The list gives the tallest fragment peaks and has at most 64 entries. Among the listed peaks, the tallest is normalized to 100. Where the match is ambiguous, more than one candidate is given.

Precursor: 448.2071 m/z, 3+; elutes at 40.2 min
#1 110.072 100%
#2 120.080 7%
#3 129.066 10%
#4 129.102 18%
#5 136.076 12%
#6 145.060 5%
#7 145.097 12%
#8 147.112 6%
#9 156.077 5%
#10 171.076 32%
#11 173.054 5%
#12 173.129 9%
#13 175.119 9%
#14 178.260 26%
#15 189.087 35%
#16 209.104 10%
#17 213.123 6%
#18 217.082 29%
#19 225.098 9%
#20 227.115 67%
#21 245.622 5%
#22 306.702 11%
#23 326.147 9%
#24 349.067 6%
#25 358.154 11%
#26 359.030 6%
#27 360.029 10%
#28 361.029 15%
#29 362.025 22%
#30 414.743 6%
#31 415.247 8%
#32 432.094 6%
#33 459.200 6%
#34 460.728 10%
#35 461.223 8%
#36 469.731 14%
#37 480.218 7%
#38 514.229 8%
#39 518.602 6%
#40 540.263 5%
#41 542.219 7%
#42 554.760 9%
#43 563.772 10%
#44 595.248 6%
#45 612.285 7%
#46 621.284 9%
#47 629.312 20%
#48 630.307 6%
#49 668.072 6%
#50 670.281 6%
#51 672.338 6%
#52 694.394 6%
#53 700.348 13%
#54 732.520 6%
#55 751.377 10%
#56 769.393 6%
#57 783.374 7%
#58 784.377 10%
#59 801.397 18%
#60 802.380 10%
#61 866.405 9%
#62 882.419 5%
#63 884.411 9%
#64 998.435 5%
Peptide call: TDTSHTAGLTMHA (confidence 99%)
Matched intensity: 55%; Protein: Exportin-1 (XPO1, O14980); Protein positions: 931-943; Protein's organism: Homo sapiens; Order taken from the database: T3-S4, G8-L9, H12-A13
Annotation:
110.072 → imm(H)
129.066 → int AG
189.087 → a2
209.104 → y2-18
217.082 → b2
225.098 → int SH
227.115 → y2
326.147 → int TSH
358.154 → y3
459.200 → y4
460.728 → y9-18(2+)
469.731 → y9(2+)
514.229 → a5
542.219 → b5
554.760 → y11-18(2+)
563.772 → y11(2+)
612.285 → y12-18(2+)
621.284 → y12(2+)
629.312 → y6
700.348 → y7
783.374 → y8-18
801.397 → y8
866.405 → b9-18
884.411 → b9

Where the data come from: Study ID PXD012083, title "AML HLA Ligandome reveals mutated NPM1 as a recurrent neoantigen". Organism of origin: Homo sapiens. Conditions of this sample: clinical group: acute myeloid leukemia; extract: HLA-bound peptides (immunoprecipitation). Was there a digestion step? No, the peptides were measured without protease treatment. The data were collected using HCD fragmentation.